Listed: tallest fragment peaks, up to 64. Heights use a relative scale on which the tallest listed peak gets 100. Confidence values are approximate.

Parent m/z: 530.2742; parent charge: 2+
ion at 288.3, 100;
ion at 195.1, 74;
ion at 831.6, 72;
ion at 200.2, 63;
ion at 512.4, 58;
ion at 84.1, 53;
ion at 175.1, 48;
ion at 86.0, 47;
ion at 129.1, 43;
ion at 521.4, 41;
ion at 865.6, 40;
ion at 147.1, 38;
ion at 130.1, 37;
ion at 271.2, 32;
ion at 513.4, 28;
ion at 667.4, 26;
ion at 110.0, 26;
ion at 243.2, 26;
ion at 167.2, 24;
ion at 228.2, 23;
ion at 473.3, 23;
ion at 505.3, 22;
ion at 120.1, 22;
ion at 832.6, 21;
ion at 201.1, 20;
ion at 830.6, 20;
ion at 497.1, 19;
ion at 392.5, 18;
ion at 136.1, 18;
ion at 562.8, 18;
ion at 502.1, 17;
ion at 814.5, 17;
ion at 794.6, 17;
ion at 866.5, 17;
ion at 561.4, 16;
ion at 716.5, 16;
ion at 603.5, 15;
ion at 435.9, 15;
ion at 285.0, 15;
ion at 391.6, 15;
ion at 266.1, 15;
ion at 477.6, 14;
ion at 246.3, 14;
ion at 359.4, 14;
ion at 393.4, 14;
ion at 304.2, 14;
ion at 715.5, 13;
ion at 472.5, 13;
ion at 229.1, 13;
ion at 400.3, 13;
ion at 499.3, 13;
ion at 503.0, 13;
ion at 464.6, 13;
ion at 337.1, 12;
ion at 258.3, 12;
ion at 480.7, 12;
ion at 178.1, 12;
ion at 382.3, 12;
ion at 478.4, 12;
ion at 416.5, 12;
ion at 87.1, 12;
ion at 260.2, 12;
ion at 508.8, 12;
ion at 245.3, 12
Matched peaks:
147.1  y1+ +K
246.3  y2+ +V
794.6  y7+
865.6  y8+ +A
195.1  b2+ +GH
266.1  b3+ +A
337.1  b4+ +A
667.4  b7+ +C[Carbamidomethyl]VA
814.5  b8+ +F
129.1  y1-H2O+
228.2  y2-H2O+
167.2  a2+
521.4  p-H2O++
110.0  imm H
120.1  imm F
866.5  y8+ isotope
Hits:
* GHAAC[Carbamidomethyl]VAFVK - very high
Explained intensity: 29%
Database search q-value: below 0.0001
Source protein: Histone deacetylase (HDAC3, A0A125YPH4)
Location: 281-290
Species: Toxoplasma gondii

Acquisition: The sample was taken from Toxoplasma gondii. enzyme=trypsin. For these measurements the instrument was Orbitrap Eclipse. MS2 resolution: low (0.5 m/z tolerance).